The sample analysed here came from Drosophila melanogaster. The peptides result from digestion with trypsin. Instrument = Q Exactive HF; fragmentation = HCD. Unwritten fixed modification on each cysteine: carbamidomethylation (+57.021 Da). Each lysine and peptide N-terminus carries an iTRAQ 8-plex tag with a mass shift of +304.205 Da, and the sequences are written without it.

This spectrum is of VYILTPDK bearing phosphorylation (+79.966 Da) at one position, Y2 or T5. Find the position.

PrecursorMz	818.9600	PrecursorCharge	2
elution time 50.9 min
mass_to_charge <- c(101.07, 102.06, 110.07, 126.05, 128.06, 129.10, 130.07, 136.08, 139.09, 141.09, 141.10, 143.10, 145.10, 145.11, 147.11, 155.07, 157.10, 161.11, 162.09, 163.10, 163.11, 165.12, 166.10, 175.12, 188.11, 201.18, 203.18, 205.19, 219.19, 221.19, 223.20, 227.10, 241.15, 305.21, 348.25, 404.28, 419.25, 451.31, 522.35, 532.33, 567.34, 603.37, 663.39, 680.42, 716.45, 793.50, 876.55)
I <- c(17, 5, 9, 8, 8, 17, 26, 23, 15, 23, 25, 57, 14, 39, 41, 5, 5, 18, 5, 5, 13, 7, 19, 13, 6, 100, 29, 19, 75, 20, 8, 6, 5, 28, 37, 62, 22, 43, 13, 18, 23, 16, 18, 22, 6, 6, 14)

The site that agrees with b2 at 567.34, b3 at 680.42 and b4 at 793.50 is T5 and not Y2. The residue carrying it is T5: VYILT(ph)PDK.

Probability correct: 99%
Ion assignments: 136.08 = Y immonium, 305.21 = intact tag, 404.28 = b1, 451.31 = y1, 567.34 = b2, 663.39 = y3, 680.42 = b3, 793.50 = b4, 876.55 = b5-H3PO4